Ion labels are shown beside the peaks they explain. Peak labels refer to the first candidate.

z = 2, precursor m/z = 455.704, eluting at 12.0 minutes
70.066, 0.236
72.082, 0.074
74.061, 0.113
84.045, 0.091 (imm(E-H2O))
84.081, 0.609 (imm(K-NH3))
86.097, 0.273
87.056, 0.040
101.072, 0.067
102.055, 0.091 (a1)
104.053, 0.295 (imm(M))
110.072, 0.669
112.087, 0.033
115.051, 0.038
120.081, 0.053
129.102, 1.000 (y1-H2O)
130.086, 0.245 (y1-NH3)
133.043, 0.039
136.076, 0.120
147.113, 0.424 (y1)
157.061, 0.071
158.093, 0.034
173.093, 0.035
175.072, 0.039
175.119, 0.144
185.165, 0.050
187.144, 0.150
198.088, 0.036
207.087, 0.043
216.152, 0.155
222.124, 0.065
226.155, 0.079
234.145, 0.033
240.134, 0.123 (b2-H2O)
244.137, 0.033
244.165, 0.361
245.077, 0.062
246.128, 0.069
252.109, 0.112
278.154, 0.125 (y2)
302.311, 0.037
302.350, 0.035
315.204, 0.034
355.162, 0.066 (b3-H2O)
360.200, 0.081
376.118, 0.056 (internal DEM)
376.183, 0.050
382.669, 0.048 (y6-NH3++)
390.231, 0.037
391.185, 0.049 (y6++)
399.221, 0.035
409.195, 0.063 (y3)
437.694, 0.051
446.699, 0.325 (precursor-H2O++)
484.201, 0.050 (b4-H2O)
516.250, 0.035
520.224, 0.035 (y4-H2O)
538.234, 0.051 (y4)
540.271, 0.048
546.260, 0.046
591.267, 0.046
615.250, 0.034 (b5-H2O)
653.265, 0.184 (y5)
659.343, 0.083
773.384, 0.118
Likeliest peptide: EKDEMMK
ID confidence: high
PTMs: none
Molecular formula: C36H63N9O14S2
Cleavages seen: 6 of 6
Residues the ladder does not order: none

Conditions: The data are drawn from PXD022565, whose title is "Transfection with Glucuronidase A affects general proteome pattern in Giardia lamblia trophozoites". The material is from Giardia duodenalis assemblage B. Conditions of this sample: strain: WBC6; material: trophozoites; genotype: wild type (untransfected); medium: modified TYI-S-33. Digestion was done with trypsin. Which instrument and fragmentation? Q Exactive HF and HCD.